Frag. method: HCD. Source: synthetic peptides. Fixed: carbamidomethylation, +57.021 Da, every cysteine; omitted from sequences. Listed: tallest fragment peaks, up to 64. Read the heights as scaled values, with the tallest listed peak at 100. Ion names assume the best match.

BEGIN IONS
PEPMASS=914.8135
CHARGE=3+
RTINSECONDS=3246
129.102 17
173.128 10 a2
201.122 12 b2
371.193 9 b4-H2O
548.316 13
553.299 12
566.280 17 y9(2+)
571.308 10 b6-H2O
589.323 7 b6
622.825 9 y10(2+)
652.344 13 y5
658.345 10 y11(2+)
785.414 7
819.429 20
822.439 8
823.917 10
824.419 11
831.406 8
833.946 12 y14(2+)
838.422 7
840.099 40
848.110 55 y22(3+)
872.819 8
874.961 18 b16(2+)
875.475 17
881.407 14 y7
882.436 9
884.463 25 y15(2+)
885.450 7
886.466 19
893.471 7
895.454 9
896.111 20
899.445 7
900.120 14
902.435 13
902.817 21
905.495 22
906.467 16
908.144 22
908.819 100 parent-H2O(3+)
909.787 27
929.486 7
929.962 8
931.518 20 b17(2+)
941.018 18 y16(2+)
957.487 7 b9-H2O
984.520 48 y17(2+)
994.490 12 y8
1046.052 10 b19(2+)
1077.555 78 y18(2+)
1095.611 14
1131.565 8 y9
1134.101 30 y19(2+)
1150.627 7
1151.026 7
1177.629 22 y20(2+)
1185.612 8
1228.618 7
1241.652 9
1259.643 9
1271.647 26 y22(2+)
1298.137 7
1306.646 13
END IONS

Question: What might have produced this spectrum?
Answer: {"SLSTSLWSLTHLTALHLNDNYLSR": "99%"}